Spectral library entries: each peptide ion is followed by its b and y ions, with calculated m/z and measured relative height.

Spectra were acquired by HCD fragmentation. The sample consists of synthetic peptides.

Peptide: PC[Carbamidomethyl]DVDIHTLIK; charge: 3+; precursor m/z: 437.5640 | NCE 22
147.1128	12	y1
258.0907	6	b2
260.1969	3	y2
306.1974	14	y5^2
362.7394	100	y6^2
373.1176	6	b3
373.2809	2	y3
419.1816	10	b7^2
420.2529	1	y7^2
469.7055	12	b8^2
469.7871	5	y8^2
472.1860	3	b4
474.3286	15	y4
526.2475	17	b9^2
527.3006	10	y9^2
582.7896	11	b10^2
587.2130	50	b5
607.3159	20	y10^2
611.3875	7	y5
700.2971	3	b6
839.4985	2	y7

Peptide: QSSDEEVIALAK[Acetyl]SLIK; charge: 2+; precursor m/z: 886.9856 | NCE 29
147.1128	8	y1
216.0979	15	b2
260.1969	9	y2
303.1299	4	b3
373.2809	4	y3
418.1569	6	b4
460.3130	20	y4
547.1995	7	b5
630.4185	23	y5
676.2421	11	b6
701.4556	50	y6
775.3104	13	b7
814.5397	41	y7
885.5768	100	y8
888.3945	5	b8
959.4316	6	b9
998.6608	97	y9
1072.5157	4	b10
1097.7292	40	y10
1143.5529	3	b11
1226.7719	24	y11
1355.8145	11	y12
1470.8414	9	y13
1557.8734	15	y14
1644.9054	4	y15

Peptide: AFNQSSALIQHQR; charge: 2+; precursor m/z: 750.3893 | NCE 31
175.1190	20	y1
219.1128	16	b2
303.1775	20	y2
333.1557	16	b3
440.2365	43	y3
568.2950	74	y4
584.3151	5	y10^2
641.3365	36	y11^2
681.3791	51	y5
714.8707	11	y12^2
794.4631	51	y6
819.3995	5	b8
865.5002	38	y7
932.4836	5	b9
952.5323	87	y8
1039.5643	100	y9
1167.6229	33	y10
1281.6658	20	y11

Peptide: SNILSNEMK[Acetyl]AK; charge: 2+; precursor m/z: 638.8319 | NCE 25
147.1128	5	y1
202.0822	70	b2
218.1499	7	y2
315.1663	67	b3
388.2554	7	y3
428.2504	15	b4
481.7524	3	y8^2
515.2824	4	b5
519.2960	9	y4
538.2944	10	y9^2
648.3385	7	y5
758.3679	2	b7
762.3815	22	y6
849.4135	100	y7
962.4976	76	y8
1059.5139	2	b9
1075.5817	13	y9
1130.5510	1	b10

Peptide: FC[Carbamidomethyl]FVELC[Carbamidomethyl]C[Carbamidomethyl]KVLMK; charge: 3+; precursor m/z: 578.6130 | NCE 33
147.1128	65	y1
278.1533	50	y2
308.1064	100	b2
391.2374	23	y3
455.1747	13	b3
469.7346	22	y7^2
490.3058	12	y4
526.2767	35	y8^2
590.7980	42	y9^2
618.4008	13	y5
640.3322	56	y10^2
713.8664	86	y11^2
778.4314	28	y6
793.8817	40	y12^2
938.4620	48	y7
1051.5461	44	y8
1180.5887	50	y9
1279.6571	13	y10

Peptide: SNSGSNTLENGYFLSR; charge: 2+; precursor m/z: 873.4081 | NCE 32
175.1190	18	y1
202.0822	40	b2
262.1510	28	y2
289.1143	5	b3
346.1357	4	b4
375.2350	18	y3
522.3035	36	y4
685.3668	11	y5
742.3882	36	y6
856.4312	82	y7
985.4738	100	y8
1098.5579	75	y9
1199.6055	48	y10
1313.6484	37	y11
1400.6804	19	y12
1457.7019	19	y13
1544.7340	15	y14

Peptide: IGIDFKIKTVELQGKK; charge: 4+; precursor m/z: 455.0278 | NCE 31
147.1128	16	y1
171.1128	27	b2
275.2078	3	y2
284.1969	2	b3
287.1896	4	y5^2
332.2292	13	y3
399.2238	8	b4
401.2451	4	y7^2
424.6064	1	y11^3
451.7689	5	y8^2
460.2878	11	y4
473.6292	22	y12^3
511.9715	21	y13^3
515.8164	9	y9^2
549.6662	18	y14^3
557.6662	3	b15^3
568.6733	100	y15^3
572.3585	11	y10^2
573.3719	18	y5
622.8661	3	b11^2
636.4059	15	y11^2
674.3872	7	b6
702.4145	18	y6
709.9401	19	y12^2
767.4536	57	y13^2
801.4828	7	y7
902.5306	11	y8
1030.6255	4	y9
1143.7096	3	y10

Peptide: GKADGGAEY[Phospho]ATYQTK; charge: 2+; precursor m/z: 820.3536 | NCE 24
147.1128	7	y1
186.1237	44	b2
248.1605	48	y2
257.1608	24	b3
372.1878	85	b4
376.2191	31	y3
429.2092	11	b5
486.2307	7	b6
539.2824	24	y4
557.2678	22	b7
640.3301	20	y5
686.3104	12	b8
696.7770	8	b13^2
711.3672	23	y6
727.7954	46	y13^2
747.3008	33	b14^2
791.8429	8	y14^2
929.3400	10	b9
954.3969	27	y7
1000.3772	10	b10
1083.4395	39	y8
1101.4248	20	b11
1154.4766	22	y9
1211.4980	20	y10
1264.4882	37	b12
1268.5195	100	y11
1392.5468	31	b13
1454.5835	40	y13

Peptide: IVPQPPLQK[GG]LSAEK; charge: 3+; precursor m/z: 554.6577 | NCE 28
147.1128	2	y1
213.1598	17	b2
276.1554	1	y2
347.1925	1	y3
395.2269	1	y6^2
434.2245	6	y4
459.2562	2	y7^2
547.3086	7	y5
564.3246	1	y9^2
612.8510	100	y10^2
725.4066	61	y12^2
774.9409	3	y13^2
789.4465	6	y6
917.5051	1	y7
1127.6418	3	y9
1224.6947	31	y10

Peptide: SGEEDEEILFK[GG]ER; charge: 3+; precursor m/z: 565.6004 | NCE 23
145.0608	18	b2
175.1190	5	y1
273.6534	4	y3^2
274.1034	15	b3
304.1616	15	y2
347.1876	29	y4^2
403.1460	6	b4
403.7296	40	y5^2
460.2716	10	y6^2
518.1729	4	b5
524.7929	3	y7^2
546.2994	38	y3
589.3142	6	y8^2
646.8277	19	y9^2
647.2155	5	b6
693.3679	100	y4
696.3199	2	b11^2
711.3490	38	y10^2
775.8703	33	y11^2
776.2581	37	b7
804.3810	23	y12^2
806.4519	48	y5
889.3422	49	b8
919.5359	6	y6
1002.4262	13	b9
1048.5786	2	y7
1149.4946	2	b10